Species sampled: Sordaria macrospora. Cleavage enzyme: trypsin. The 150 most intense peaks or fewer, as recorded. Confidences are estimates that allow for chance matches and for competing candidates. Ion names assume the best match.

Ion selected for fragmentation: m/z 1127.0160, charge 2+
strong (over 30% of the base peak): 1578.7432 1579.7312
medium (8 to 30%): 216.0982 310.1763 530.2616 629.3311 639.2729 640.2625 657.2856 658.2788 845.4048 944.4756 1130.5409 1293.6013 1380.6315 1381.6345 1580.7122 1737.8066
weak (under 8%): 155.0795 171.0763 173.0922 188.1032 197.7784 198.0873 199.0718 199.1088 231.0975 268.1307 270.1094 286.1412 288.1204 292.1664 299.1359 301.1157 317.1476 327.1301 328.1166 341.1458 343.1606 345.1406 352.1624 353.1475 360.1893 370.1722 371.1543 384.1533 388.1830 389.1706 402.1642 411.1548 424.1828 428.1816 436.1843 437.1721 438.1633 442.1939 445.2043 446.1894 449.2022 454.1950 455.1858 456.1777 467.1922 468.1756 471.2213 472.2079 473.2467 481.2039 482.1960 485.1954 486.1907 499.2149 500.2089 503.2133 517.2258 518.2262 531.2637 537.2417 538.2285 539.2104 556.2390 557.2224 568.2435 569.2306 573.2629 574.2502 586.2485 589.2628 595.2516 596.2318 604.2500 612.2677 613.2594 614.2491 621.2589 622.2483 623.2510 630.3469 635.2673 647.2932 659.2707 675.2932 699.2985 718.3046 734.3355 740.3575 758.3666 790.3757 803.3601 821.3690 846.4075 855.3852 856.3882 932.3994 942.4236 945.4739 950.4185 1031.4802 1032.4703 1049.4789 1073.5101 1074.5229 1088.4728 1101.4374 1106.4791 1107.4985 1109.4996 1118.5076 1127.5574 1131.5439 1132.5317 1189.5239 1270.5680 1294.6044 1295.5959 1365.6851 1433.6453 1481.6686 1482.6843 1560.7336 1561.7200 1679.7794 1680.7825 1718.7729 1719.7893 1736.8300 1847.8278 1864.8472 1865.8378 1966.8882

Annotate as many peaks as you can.
155.0795 (b(2)-H2O) | 173.0922 (b(2)) | 188.1032 (int(TN-CO)) | 198.0873 (int(TN-H2O)) | 199.1088 (int(TP)) | 216.0982 (int(TN)) | 231.0975 (int(TE)) | 268.1307 (int(PTS-H2O)) | 270.1094 (b(3)-NH3) | 286.1412 (int(PTS)) | 288.1204 (int(TEG)) | 292.1664 (y(2)-H2O) | 299.1359 (int(TNT-H2O)) | 310.1763 (y(2)) | 317.1476 (int(TNT)) | 327.1301 (int(NTE-H2O)) | 345.1406 (int(NTE)) | 360.1893 (a(4)) | 370.1722 (b(4)-H2O) | 371.1543 (b(4)-NH3) | 384.1533 (int(GYY)) | 388.1830 (b(4)) | 402.1642 (int(NTEG)) | 446.1894 (int(TNTE)) | 449.2022 (int(PTSY)) | 473.2467 (y(3)) | 499.2149 (b(5)-H2O) | 517.2258 (b(5)) | 518.2262 (b(5) M+1) | 530.2616 (y(4)) | 531.2637 (y(4) M+1) | 556.2390 (b(6)-H2O) | 557.2224 (b(6)-NH3) | 574.2502 (b(6)) | 629.3311 (y(5)) | 635.2673 (int(PTSYGE)) | 647.2932 (y(11)²⁺) | 657.2856 (b(7)-H2O) | 658.2788 (b(7)-NH3) | 675.2932 (b(7)) | 740.3575 (y(6)-H2O) | 758.3666 (y(6)) | 845.4048 (y(7)) | 846.4075 (y(7) M+1) | 855.3852 (b(9)-H2O) | 856.3882 (b(9)-H2O M+1) | 942.4236 (b(10)-H2O) | 944.4756 (y(8)) | 945.4739 (y(8) M+1) | 1032.4703 (y(19)-NH3²⁺) | 1073.5101 (y(9)) | 1074.5229 (y(9) M+1) | 1106.4791 (b(11)-NH3) | 1118.5076 (prec-NH3²⁺) | 1130.5409 (y(10)) | 1131.5439 (y(10) M+1) | 1293.6013 (y(11)) | 1294.6044 (y(11) M+1) | 1380.6315 (y(12)) | 1381.6345 (y(12) M+1) | 1481.6686 (y(13)) | 1560.7336 (y(14)-H2O) | 1561.7200 (y(14)-NH3) | 1578.7432 (y(14)) | 1679.7794 (y(15)) | 1680.7825 (y(15) M+1) | 1718.7729 (y(16)-H2O) | 1719.7893 (y(16)-NH3) | 1736.8300 (y(16)) | 1847.8278 (y(17)-H2O) | 1865.8378 (y(17)) | 1966.8882 (y(18))

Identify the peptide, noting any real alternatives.
ATNTEGTPTSYGEVSEVGYYK (confident)

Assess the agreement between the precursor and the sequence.
The error is +2.4 ppm, given a calculated m/z of 1127.0133.

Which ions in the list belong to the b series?
b2, b4, b5, b6 and b7.

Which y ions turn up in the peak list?
y2, y3, y4, y5, y6, y7, y8, y9, y10, y11, y12, y13, y14, y15, y16, y17 and y18.

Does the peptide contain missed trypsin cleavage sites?
No missed cleavages.